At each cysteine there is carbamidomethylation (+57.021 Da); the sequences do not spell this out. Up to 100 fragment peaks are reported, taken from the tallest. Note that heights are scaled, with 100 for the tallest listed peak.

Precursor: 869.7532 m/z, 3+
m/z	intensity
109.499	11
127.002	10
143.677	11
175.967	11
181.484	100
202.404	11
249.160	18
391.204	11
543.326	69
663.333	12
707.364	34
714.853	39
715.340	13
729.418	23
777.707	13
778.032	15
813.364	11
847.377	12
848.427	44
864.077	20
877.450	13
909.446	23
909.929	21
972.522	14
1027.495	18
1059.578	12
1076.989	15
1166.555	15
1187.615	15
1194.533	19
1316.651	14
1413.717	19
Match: YLYNHVAM[+15.9949]WPEQSDKWPTAVR (fairly confident, 90%)
Mods: oxidation on M8
Formula: C120H171N31O33S
Share of listed intensity explained: 54%
Protein's organism: Homo sapiens
Observed mass: 2606.238 Da
Specificity: one end was not made by the enzyme
Order not fixed by the main ion series: Y1-L2, Y3-N4, H5-V6, A7-W9, D14-K15, P17-R21
Assigned peaks:
543.326  y5
848.427  precursor-CH4SO 3+
707.364  y12 2+
729.418  y6
909.446  y15 2+
864.077  precursor-NH3 3+
1413.717  y12
1194.533  b9
249.160  a2
1027.495  y17 2+
1166.555  a9
1187.615  y10
972.522  y8
1316.651  y11
777.707  y19 3+
1059.578  y9

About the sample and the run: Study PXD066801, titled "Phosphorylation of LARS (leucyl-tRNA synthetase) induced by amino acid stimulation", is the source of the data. Sample source (organism): Homo sapiens. Digestion was done with trypsin. Acquired on Orbitrap Eclipse.